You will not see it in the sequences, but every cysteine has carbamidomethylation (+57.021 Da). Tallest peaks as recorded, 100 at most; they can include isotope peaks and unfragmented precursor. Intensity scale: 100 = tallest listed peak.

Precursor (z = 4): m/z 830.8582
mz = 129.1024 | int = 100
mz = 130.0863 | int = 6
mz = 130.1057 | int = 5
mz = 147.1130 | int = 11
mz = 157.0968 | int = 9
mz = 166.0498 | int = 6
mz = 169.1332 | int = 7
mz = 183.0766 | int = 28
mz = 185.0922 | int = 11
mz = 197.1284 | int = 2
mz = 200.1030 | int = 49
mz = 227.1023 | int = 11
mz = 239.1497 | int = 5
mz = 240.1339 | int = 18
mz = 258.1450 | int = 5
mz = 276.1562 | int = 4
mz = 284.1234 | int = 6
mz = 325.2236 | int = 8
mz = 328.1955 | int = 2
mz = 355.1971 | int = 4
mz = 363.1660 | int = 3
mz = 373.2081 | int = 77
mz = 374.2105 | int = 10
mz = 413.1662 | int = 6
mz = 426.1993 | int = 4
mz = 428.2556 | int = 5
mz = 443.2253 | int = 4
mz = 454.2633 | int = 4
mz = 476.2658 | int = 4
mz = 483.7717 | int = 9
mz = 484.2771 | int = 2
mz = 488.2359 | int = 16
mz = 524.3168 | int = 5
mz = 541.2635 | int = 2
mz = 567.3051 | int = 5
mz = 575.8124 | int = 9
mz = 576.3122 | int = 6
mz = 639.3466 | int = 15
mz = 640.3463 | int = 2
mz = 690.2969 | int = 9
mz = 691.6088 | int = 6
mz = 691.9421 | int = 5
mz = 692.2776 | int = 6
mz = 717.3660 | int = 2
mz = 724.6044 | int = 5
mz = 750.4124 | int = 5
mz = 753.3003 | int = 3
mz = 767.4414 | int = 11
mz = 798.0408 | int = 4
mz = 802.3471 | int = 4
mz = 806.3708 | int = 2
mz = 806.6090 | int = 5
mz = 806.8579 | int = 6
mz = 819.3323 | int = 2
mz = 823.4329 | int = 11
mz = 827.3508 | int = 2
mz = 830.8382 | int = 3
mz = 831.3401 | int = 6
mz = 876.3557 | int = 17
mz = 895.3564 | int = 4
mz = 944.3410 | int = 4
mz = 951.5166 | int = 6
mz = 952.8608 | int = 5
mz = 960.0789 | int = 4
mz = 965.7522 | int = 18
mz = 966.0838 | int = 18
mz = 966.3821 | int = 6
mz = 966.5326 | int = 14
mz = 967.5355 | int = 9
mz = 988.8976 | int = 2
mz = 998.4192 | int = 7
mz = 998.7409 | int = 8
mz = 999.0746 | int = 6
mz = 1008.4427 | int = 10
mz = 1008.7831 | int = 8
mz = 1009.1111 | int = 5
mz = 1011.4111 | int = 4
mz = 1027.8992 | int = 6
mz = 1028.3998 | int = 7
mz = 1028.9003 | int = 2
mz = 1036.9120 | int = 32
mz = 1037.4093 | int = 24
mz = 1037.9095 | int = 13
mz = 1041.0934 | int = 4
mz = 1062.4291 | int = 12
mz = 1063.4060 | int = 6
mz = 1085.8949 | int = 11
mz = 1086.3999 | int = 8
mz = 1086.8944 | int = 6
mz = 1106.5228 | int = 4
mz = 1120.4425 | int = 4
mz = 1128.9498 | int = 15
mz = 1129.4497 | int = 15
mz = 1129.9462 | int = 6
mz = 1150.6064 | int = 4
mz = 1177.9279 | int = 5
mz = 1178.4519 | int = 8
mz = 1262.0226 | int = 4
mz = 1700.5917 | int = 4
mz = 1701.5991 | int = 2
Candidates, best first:
  AQKPVKEGQPSPADEKGNDS[Phospho]DGEGESDDPEK [very high, 99%]
Mods: phosphorylation on S20; Matched intensity: 72%; Species: Homo sapiens
Identified fragments: 129.1024 = y1-H2O, 130.0863 = y1-NH3, 130.1057 = y1-H2O 13C, 147.1130 = y1, 157.0968 = PS-CO internal, 169.1332 = PV-CO internal, 183.0766 = b2-NH3, 185.0922 = PS internal, 197.1284 = PV internal, 200.1030 = b2, 227.1023 = PE internal, 258.1450 = y2-H2O, 276.1562 = y2, 284.1234 = PAD internal, 325.2236 = KPV internal, 328.1955 = b3, 355.1971 = b10³⁺, 373.2081 = y3, 374.2105 = y3 13C, 413.1662 = PADE internal, 443.2253 = KEGQ internal, 454.2633 = PVKE internal, 483.7717 = b9²⁺, 484.2771 = b9²⁺ 13C, 488.2359 = y4, 524.3168 = b5, 541.2635 = PADEK internal, 567.3051 = b11-NH3²⁺, 575.8124 = b11²⁺, 576.3122 = b11²⁺ 13C, 639.3466 = PVKEGQ internal, 640.3463 = PVKEGQ internal 13C, 690.2969 = y6, 717.3660 = b14²⁺, 806.3708 = precursor-H3PO4⁴⁺, 819.3323 = y7, 876.3557 = y8, 895.3564 = y17-H3PO4²⁺, 944.3410 = y17²⁺, 952.8608 = y18-H3PO4²⁺, 966.5326 = b9, 967.5355 = b9 13C, 998.4192 = y28³⁺, 1036.9120 = y20-H3PO4²⁺, 1037.4093 = y20-H3PO4²⁺ 13C, 1037.9095 = y20-H3PO4²⁺ 13C2, 1041.0934 = y29³⁺, 1062.4291 = y10, 1085.8949 = y20²⁺, 1086.3999 = y20²⁺ 13C, 1086.8944 = y20²⁺ 13C2, 1128.9498 = y22-H3PO4²⁺, 1129.4497 = y22-H3PO4²⁺ 13C, 1129.9462 = y22-H3PO4²⁺ 13C2, 1150.6064 = b11, 1177.9279 = y22²⁺

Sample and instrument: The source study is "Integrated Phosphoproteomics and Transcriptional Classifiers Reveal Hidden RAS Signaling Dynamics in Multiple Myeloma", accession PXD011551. Sample source (organism): Homo sapiens. The sample: health: multiple myeloma; strain: AMO-1; extract: phosphopeptide enrichment (Fe3+-IMAC). For digestion, trypsin was used. Fragmentation by HCD; spectra measured on Q Exactive Plus.